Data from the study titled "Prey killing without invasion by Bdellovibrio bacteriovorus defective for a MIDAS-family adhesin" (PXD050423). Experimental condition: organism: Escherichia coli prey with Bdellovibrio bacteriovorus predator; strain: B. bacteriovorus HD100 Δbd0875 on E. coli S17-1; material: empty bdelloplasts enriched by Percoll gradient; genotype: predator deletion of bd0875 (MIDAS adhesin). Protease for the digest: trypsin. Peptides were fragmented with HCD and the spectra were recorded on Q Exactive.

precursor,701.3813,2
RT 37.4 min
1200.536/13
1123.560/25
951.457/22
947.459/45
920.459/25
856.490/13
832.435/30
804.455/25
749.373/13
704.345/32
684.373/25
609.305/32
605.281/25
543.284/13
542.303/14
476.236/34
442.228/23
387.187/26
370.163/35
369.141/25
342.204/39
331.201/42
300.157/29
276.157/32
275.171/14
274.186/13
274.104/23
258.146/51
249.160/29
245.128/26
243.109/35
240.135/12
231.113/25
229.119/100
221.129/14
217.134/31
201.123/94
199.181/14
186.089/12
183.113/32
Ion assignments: 276.16 y2 +EK | 476.24 y4 +AE | 605.28 y5 +E | 704.35 y6 +V | 832.44 y7 +K | 947.46 y8 +D | 229.12 b2 +ID | 342.20 b3 +L | 258.15 y2-H2O | 387.19 y3-H2O | 201.12 a2 | 300.16 internal VEA
Match: IDLLDKVEAEEK, 99%
Modified residues: none; Error: +5.8 ppm; Observed mass: 1400.748 Da; Stretches of unproven order: I1-D2, A9-E10, E11-K12